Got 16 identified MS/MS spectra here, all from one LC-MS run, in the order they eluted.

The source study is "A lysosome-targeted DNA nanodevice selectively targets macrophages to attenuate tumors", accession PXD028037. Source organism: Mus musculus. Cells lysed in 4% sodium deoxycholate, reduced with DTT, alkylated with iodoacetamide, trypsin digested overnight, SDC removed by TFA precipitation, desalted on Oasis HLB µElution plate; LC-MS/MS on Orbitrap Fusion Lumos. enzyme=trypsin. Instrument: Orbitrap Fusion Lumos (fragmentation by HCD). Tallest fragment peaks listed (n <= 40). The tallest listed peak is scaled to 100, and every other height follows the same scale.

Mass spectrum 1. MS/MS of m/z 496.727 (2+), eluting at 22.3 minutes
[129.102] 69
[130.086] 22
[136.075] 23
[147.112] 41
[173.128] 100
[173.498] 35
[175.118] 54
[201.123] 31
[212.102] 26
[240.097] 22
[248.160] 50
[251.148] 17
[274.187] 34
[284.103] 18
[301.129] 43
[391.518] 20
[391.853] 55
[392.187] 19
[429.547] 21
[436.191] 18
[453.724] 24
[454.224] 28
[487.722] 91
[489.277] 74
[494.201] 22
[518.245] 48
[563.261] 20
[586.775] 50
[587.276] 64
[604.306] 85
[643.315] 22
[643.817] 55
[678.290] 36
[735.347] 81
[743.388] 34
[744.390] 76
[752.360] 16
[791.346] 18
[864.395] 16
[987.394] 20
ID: QEMDSQVR
Confidence in the match: high, 99%
Close rivals: none close
Intensity explained: 33%
Taxon: Mus musculus
Stretches of unproven order: S5-Q6
Assigned peaks:
ion	m/z
y(1)	175.118
b(2)-18	240.097
y(2)	274.187
parent-18^2+	487.722
y(4)	489.277
y(5)-17	587.276
y(5)	604.306
y(6)	735.347
y(7)	864.395

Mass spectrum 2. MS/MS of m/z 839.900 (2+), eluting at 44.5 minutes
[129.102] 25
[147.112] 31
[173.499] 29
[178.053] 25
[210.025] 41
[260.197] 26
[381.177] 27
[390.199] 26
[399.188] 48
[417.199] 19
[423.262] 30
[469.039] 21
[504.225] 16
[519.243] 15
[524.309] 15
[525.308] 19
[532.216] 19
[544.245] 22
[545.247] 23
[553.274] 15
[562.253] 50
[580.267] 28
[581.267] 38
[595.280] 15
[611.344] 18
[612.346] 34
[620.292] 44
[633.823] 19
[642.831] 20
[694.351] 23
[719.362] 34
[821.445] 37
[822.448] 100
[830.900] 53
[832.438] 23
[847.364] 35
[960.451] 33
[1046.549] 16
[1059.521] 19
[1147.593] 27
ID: YGSSHTDVIVTENEK
Confidence in the match: high, 99%
Close rivals: none close
Intensity explained: 39%
Taxon: Mus musculus
Stretches of unproven order: Y1-S4, D7-V8, N13-E14
Assigned peaks:
ion	m/z
y(1)-18	129.102
y(1)	147.112
y(3)	390.199
a(5)	504.225
y(4)	519.243
b(5)	532.216
y(5)	620.292
y(11)-18^2+	633.823
y(11)^2+	642.831
y(6)	719.362
parent-18^2+	830.900
y(7)	832.438
b(8)	847.364
b(9)	960.451
y(9)	1046.549
b(10)	1059.521
y(10)	1147.593

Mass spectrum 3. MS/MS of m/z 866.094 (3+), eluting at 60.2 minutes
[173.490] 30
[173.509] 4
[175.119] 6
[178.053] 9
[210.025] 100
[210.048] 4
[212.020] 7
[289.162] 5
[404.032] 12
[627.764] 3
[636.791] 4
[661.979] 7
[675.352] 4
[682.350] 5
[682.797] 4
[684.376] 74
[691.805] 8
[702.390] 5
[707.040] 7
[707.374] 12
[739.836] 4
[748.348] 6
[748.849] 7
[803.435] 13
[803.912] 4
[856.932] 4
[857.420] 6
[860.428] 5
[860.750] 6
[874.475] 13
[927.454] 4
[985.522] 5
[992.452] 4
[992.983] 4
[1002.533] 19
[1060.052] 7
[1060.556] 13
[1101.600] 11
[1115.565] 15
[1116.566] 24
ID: TSSSDPHQSQQAQLVQATANKVDR
Confidence in the match: fairly high, 90%
Close rivals: none close
Intensity explained: 41%
Taxon: Mus musculus
Stretches of unproven order: T1-D5, P6-A12, A19-D23
Assigned peaks:
ion	m/z
y(1)	175.119
b(12)^2+	627.764
b(13)-18^2+	682.797
y(6)-18	684.376
b(13)^2+	691.805
y(6)	702.390
b(14)-17^2+	739.836
b(14)^2+	748.348
b(14)^2+ 13C	748.849
y(7)	803.435
parent-17^3+	860.428
y(8)	874.475
y(9)	1002.533
y(19)^2+	1060.052
y(19)^2+ 13C	1060.556
y(10)	1101.600

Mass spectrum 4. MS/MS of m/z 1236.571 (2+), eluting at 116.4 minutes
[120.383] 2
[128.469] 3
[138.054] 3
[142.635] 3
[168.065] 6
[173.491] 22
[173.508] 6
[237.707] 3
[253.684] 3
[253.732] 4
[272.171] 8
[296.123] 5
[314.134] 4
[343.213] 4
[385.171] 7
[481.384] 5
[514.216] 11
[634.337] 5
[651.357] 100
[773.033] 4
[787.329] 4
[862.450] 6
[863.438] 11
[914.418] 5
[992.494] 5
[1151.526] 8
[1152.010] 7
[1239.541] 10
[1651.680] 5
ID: GIPSEAESFTTLSC[Carbamidomethyl]EPDPPNAPR
Confidence in the match: fairly high, 90%
Close rivals: none close
Intensity explained: 67%
Taxon: Mus musculus
Stretches of unproven order: G1-I2, P3-L12, S13-C14, P16-D17, P18-N20, P22-R23
Assigned peaks:
ion	m/z
y(2)	272.171
int(PSE-18)	296.123
int(PSE)	314.134
y(3)	343.213
int(PSEA)	385.171
int(PSEAE)	514.216
y(6)-17	634.337
y(6)	651.357
y(8)	863.438
y(9)	992.494
y(21)^2+	1151.526
y(11)	1239.541

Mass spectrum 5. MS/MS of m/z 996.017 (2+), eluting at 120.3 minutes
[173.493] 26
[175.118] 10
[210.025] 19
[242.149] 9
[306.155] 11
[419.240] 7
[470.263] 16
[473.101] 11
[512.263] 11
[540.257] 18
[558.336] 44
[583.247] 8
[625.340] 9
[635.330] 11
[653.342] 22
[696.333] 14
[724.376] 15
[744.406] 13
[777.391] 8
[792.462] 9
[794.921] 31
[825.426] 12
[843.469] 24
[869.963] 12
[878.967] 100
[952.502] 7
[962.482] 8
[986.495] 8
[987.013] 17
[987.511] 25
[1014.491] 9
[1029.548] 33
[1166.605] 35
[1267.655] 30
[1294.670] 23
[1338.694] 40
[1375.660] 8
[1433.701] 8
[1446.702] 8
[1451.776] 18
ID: SFPAHLATHWVADAAAAVR
Confidence in the match: high, 99%
Close rivals: none close
Intensity explained: 77%
Taxon: Mus musculus
Stretches of unproven order: P3-A4, A12-D13, A14-V18
Assigned peaks:
ion	m/z
y(1)	175.118
int(AAV)	242.149
int(PAH)	306.155
int(PAHL)	419.240
a(5)	512.263
b(5)	540.257
y(6)	558.336
b(6)-18	635.330
b(6)	653.342
b(7)	724.376
y(8)	744.406
y(15)^2+	794.921
b(8)	825.426
y(9)	843.469
y(17)-18^2+	869.963
y(17)^2+	878.967
y(18)^2+	952.502
b(9)	962.482
parent-18^2+	987.013
parent-17^2+	987.511
y(10)	1029.548
y(11)	1166.605
y(12)	1267.655
y(13)	1338.694
b(13)	1433.701
y(14)	1451.776

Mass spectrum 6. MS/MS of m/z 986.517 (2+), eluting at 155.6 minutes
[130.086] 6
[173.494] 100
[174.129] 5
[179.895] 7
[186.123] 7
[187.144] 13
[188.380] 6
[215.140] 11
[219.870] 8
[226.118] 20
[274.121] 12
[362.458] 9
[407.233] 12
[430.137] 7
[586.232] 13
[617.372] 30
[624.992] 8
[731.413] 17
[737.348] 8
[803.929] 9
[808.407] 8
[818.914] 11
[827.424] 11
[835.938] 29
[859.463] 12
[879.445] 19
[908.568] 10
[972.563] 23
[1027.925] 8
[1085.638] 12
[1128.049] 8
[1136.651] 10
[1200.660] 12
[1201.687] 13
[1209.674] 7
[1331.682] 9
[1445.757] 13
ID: TISPQNMDILQNPLM[Oxidation]IK
Confidence in the match: high, 99%
Close rivals: none close
Intensity explained: 50%
Taxon: Mus musculus
Stretches of unproven order: T1-I2, P4-Q5, P13-L14, M15-K17
Assigned peaks:
ion	m/z
y(1)-17	130.086
a(2)	187.144
b(2)	215.140
int(PQ)	226.118
y(3)	407.233
int(PQNMD)	586.232
y(5)	617.372
y(6)	731.413
y(14)-17^2+	827.424
y(14)^2+	835.938
y(7)	859.463
y(15)^2+	879.445
y(8)	972.563
y(9)	1085.638
y(10)	1200.660
y(11)	1331.682
y(12)	1445.757

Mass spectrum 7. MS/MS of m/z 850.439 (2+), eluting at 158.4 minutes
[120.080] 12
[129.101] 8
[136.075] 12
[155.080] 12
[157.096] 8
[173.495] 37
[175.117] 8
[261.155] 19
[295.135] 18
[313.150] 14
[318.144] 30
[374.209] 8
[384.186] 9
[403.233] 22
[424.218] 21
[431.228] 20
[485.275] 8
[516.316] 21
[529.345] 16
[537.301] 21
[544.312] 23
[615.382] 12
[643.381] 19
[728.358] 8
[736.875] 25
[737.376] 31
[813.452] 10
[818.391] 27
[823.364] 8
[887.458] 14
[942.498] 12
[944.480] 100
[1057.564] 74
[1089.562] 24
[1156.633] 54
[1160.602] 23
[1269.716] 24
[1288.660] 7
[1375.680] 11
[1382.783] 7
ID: GGLPSQAFEYILYNK
Confidence in the match: high, 99%
Close rivals: none close
Intensity explained: 32%
Taxon: Mus musculus
Stretches of unproven order: G1-L3, Y10-I11, N14-K15
Assigned peaks:
ion	m/z
imm(F)	120.080
y(1)-18	129.101
imm(Y)	136.075
y(2)	261.155
int(PSQ)	313.150
int(PSQA)	384.186
y(3)	424.218
y(4)	537.301
y(12)-17^2+	728.358
y(12)^2+	736.875
y(12)^2+ 13C	737.376
y(6)	813.452
y(7)	942.498
y(8)	1089.562
y(9)	1160.602
y(10)	1288.660
y(11)	1375.680
Probably mixed in: GPYLLVLGQDDIQLR/2 at m/z 850.47, with b(2) 155.080, y(1) 175.117, b(3) 318.144, b(4) 431.228, y(4) 529.345, b(5) 544.312, b(6) 643.381, y(7) 887.458, y(8) 944.480, y(9) 1057.564, y(10) 1156.633, y(11) 1269.716

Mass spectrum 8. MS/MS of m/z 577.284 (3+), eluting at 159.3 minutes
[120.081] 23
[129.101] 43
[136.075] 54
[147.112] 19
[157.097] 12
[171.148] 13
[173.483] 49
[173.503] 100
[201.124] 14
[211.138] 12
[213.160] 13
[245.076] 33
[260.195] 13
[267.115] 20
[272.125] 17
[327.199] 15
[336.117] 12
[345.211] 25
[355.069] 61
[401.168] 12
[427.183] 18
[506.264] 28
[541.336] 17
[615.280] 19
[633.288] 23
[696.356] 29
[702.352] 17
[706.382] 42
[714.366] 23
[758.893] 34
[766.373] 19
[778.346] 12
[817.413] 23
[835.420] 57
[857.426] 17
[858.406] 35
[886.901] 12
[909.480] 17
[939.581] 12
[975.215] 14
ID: QFIDEYVETVDMLK
Confidence in the match: fairly high, 90%
Close rivals: none close
Intensity explained: 35%
Taxon: Mus musculus
Stretches of unproven order: Q1-E5, Y6-V7, T9-V10, D11-M12
Assigned peaks:
ion	m/z
imm(F)	120.081
y(1)-18	129.101
imm(Y)	136.075
y(1)	147.112
y(2)	260.195
y(4)	506.264
b(5)-18	615.280
b(5)	633.288
y(6)	706.382
b(6)-18	778.346
y(7)-18	817.413
y(7)	835.420

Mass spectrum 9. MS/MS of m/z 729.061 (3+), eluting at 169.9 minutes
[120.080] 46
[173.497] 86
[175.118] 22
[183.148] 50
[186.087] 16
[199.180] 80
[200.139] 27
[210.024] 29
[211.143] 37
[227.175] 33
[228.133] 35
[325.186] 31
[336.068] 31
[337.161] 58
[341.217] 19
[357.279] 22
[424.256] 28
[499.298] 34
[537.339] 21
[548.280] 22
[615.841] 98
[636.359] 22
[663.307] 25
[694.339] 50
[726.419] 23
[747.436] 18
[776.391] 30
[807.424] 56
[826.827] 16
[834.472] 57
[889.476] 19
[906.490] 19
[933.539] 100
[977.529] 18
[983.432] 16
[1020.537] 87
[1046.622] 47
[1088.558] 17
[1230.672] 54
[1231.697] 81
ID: NILVGTTGPIMAQLLDSNTAR
Confidence in the match: fairly high, 90%
Close rivals: none close
Intensity explained: 14%
Taxon: Mus musculus
Stretches of unproven order: N1-I2, V4-M11, A12-Q13, S17-A20
Assigned peaks:
ion	m/z
y(1)	175.118
a(2)	200.139
b(2)	228.133
b(3)	341.217
y(5)	548.280
y(6)	663.307
y(7)	776.391
y(8)	889.476
y(10)	1088.558

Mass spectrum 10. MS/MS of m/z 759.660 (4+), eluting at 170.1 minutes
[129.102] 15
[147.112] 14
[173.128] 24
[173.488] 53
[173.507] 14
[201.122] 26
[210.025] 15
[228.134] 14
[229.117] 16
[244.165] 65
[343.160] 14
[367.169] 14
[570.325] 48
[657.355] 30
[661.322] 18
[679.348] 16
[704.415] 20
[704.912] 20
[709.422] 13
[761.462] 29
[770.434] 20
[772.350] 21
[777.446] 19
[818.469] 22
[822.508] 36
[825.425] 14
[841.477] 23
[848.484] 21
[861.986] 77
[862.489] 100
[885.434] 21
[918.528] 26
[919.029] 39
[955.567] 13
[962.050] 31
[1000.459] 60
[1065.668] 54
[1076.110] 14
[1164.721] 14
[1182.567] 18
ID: DKLDGNELDLSLSDLNEVPVKELAALPK
Confidence in the match: fairly high, 90%
Close rivals: none close
Intensity explained: 65%
Taxon: Mus musculus
Stretches of unproven order: D1-E7, D14-L15, N16-E17, P19-L26
Assigned peaks:
ion	m/z
y(1)-18	129.102
y(1)	147.112
int(LS-28)	173.128
int(LS)	201.122
int(LN)	228.134
int(LD)	229.117
y(2)	244.165
int(DLN)	343.160
y(13)^2+	704.415
y(13)^2+ 13C	704.912
b(7)	772.350
y(15)^2+	818.469
y(16)^2+	861.986
y(16)^2+ 13C	862.489
b(8)	885.434
y(17)^2+	918.528
y(17)^2+ 13C	919.029
y(18)^2+	962.050
b(9)	1000.459
y(10)	1065.668
y(20)^2+	1076.110
y(11)	1164.721
b(11)-18	1182.567

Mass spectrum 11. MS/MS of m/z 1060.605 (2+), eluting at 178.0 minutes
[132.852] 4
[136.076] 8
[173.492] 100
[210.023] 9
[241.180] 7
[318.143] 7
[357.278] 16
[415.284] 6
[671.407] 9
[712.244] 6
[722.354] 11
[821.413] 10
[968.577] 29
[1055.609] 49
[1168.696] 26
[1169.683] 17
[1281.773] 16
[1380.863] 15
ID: ATYFGSIVLLSPTVINSPLK
Confidence in the match: fairly high, 90%
Close rivals: none close
Intensity explained: 52%
Taxon: Mus musculus
Stretches of unproven order: A1-I7, P12-V14, I15-K20
Assigned peaks:
ion	m/z
imm(Y)	136.076
b(3)-18	318.143
y(6)	671.407
b(7)-18	722.354
b(8)-18	821.413
y(9)	968.577
y(10)	1055.609
y(11)	1168.696
y(12)	1281.773
y(13)	1380.863

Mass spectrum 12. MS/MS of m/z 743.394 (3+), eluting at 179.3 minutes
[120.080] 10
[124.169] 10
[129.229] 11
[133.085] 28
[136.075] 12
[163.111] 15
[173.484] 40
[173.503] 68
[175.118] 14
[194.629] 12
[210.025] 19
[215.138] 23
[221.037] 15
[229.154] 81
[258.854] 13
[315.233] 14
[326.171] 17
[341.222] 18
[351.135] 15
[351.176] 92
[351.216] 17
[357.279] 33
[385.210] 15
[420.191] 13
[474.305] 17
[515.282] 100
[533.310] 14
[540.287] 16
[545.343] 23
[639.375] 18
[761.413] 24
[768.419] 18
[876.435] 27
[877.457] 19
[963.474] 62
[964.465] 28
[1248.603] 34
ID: LEPDITVIVGDLSDSEASVLR
Confidence in the match: fairly high, 90%
Close rivals: none close
Intensity explained: 29%
Taxon: Mus musculus
Stretches of unproven order: L1-V7, I8-V9, G10-L12, S15-E16, S18-L20
Assigned peaks:
ion	m/z
y(1)	175.118
a(2)	215.138
int(PDI)	326.171
int(IVGD)	385.210
y(4)	474.305
y(5)	545.343
int(PDITVI)	639.375
y(7)	761.413
b(7)	768.419
y(8)	876.435
y(9)	963.474
y(12)	1248.603

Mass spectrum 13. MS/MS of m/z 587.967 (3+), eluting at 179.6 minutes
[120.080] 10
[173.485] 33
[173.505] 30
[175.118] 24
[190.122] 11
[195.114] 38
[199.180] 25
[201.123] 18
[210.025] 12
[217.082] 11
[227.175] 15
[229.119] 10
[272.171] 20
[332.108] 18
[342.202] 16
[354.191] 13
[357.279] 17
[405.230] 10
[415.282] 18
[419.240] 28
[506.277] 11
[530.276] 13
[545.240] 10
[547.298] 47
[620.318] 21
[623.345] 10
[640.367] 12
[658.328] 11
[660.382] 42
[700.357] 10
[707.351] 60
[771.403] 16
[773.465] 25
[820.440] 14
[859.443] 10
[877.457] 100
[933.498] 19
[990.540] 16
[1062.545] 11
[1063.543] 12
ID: SEDLAALEC[Carbamidomethyl]LLQFPR
Confidence in the match: high, 99%
Close rivals: none close
Intensity explained: 34%
Taxon: Mus musculus
Stretches of unproven order: S1-E2, L4-L7
Assigned peaks:
ion	m/z
imm(F)	120.080
y(1)	175.118
b(2)	217.082
y(2)	272.171
b(3)	332.108
y(3)	419.240
y(4)-17	530.276
y(4)	547.298
y(5)	660.382
b(7)	700.357
y(6)	773.465
y(7)	933.498
y(8)	1062.545
y(8) 13C	1063.543
Probably mixed in: ILDIANMLGLSNTVMR/3 at m/z 587.65, with b(2) 227.175, b(3) 342.202, y(3) 405.230, y(4) 506.277, y(5) 620.318, b(6) 640.367, y(6) 707.351, b(7) 771.403, y(8) 877.457, y(9) 990.540

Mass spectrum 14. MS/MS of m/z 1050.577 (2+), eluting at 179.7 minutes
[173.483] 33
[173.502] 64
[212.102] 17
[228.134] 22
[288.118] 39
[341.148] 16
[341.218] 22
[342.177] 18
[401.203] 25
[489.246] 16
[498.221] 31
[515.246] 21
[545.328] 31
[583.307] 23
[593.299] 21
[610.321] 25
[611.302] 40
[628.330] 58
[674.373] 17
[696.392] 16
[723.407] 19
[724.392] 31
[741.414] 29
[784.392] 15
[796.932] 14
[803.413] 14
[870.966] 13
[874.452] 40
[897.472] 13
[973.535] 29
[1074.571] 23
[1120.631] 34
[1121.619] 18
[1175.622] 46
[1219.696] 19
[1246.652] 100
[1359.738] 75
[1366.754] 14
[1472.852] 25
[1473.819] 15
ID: TGEINLLIATTVAEEGLDIK
Confidence in the match: high, 99%
Close rivals: none close
Intensity explained: 62%
Taxon: Mus musculus
Stretches of unproven order: T1-E3, T11-V12, G16-K20
Assigned peaks:
ion	m/z
int(IN)	228.134
b(3)	288.118
int(INL)	341.218
b(4)	401.203
b(5)-17	498.221
b(5)	515.246
y(5)	545.328
b(6)-18	610.321
b(6)-17	611.302
b(6)	628.330
y(6)	674.373
b(7)-18	723.407
b(7)-17	724.392
b(7)	741.414
y(7)	803.413
y(8)	874.452
y(10)	1074.571
y(11)	1175.622
y(12)	1246.652
y(13)	1359.738

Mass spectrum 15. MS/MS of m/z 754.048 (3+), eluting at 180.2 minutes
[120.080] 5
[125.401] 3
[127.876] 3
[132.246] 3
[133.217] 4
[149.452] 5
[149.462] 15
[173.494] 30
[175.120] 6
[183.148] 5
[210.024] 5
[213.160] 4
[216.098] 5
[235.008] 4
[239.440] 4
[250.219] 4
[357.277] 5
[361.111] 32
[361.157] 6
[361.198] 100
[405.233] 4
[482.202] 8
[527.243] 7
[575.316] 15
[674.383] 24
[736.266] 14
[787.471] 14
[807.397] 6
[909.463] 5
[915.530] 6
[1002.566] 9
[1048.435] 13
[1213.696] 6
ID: AFGELC[Carbamidomethyl]PDSAPLSQLVSEALR
Confidence in the match: fairly high, 90%
Close rivals: none close
Intensity explained: 24%
Taxon: Mus musculus
Stretches of unproven order: A1-A10, P11-L12, S17-L20
Assigned peaks:
ion	m/z
imm(F)	120.080
y(1)	175.120
y(5)	575.316
y(6)	674.383
y(7)	787.471
y(8)	915.530
y(9)	1002.566
b(10)	1048.435

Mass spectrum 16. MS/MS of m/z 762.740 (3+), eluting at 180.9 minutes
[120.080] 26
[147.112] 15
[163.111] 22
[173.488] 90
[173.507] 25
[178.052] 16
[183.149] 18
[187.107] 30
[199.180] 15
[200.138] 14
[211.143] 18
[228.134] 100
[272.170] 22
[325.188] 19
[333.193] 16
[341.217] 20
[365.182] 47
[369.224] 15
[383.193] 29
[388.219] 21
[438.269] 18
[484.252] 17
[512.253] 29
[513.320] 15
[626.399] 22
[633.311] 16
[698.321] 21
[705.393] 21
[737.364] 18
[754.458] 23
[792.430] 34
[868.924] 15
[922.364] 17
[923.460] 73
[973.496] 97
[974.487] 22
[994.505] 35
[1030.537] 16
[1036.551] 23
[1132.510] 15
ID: LLNPEIEAEQILMSPNSFIK
Confidence in the match: fairly high, 90%
Close rivals: none close
Intensity explained: 33%
Taxon: Mus musculus
Stretches of unproven order: E5-I11, P15-I19
Assigned peaks:
ion	m/z
imm(F)	120.080
y(1)	147.112
a(2)	199.180
int(LNP)	325.188
b(3)	341.217
b(4)	438.269
y(6)	705.393
y(7)	792.430
y(8)	923.460
y(17)^2+	973.496
y(18)^2+	1030.537
y(9)	1036.551